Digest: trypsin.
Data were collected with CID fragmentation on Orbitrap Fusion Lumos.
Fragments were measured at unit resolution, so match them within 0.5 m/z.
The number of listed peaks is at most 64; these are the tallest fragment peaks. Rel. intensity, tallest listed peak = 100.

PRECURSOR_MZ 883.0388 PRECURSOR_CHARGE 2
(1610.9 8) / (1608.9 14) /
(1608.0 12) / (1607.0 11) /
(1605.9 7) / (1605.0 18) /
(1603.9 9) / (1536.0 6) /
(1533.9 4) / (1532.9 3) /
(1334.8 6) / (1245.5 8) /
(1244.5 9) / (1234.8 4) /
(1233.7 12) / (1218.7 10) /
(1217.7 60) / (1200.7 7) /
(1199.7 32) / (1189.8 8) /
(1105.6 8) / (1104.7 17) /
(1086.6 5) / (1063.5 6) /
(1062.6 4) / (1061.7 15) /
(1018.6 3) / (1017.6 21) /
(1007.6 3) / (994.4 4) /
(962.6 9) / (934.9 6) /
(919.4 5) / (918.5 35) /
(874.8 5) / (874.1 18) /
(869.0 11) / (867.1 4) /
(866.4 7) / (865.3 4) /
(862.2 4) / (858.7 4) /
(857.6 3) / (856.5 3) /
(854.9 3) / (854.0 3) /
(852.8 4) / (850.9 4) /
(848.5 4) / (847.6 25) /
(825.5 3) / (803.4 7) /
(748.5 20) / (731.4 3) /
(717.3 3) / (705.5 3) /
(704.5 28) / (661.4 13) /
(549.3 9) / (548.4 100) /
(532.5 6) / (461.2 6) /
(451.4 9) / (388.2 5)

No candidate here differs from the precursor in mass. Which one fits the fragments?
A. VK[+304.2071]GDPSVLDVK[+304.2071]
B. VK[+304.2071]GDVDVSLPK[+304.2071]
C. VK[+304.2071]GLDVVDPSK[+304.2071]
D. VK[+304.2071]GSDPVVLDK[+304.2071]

VK[+304.2071]GDVDVSLPK[+304.2071], choice B.

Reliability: 0.99
Fragment ions: 451.4 is y1; 548.4 is y2; 661.4 is y3; 748.5 is y4; 847.6 is y5; 962.6 is y6; 1061.7 is y7; 1233.7 is y9; 532.5 is b2; 704.5 is b4; 803.4 is b5; 918.5 is b6; 1017.6 is b7; 1104.7 is b8; 1217.7 is b9; 731.4 is y4-NH3; 1086.6 is b8-H2O; 1199.7 is b9-H2O; 1189.8 is a9; 874.1 is p-H2O++; 549.3 is y2 isotope; 705.5 is b4 isotope; 848.5 is y5 isotope; 919.4 is b6 isotope; 1018.6 is b7 isotope; 1062.6 is y7 isotope; 1105.6 is b8 isotope; 1218.7 is b9 isotope; 1234.8 is y9 isotope